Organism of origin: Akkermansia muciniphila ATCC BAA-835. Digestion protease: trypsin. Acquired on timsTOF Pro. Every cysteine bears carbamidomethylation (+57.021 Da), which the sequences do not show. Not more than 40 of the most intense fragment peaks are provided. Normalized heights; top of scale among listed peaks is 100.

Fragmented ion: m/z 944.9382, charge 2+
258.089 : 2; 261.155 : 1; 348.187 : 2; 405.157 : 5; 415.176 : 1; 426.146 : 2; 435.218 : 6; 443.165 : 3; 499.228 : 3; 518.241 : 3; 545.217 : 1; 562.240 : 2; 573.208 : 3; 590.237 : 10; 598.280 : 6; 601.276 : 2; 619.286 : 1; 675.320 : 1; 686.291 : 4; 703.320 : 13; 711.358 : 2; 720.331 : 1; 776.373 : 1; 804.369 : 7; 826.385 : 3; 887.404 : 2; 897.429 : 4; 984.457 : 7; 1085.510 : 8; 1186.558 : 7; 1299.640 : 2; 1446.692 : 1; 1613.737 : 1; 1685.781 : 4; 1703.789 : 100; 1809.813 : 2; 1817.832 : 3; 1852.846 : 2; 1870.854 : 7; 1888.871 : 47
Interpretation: ANPCFLTTSADLYSSNK 99%
Calculated mass: 1887.8673 Da | Mass error: -2.9 ppm | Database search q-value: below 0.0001 | Organism: Akkermansia muciniphila | Neutral mass: 1887.862 Da
Fragment annotation: 258.089: internal-PC, 261.155: y2, 348.187: y3, 405.157: internal-PCF, 415.176: a4, 426.146: b4-NH3, 435.218: y4, 443.165: b4, 518.241: internal-PCFL, 562.240: a5, 573.208: b5-NH3, 590.237: b5, 598.280: y5, 619.286: internal-PCFLT, 686.291: b6-NH3, 703.320: b6, 711.358: y6, 720.331: internal-PCFLTT, 776.373: a7, 804.369: b7, 826.385: y7, 887.404: b8-H2O, 897.429: y8, 984.457: y9, 1085.510: y10, 1186.558: y11, 1299.640: y12, 1685.781: y15-H2O, 1703.789: y15, 1817.832: y16, 1888.871: p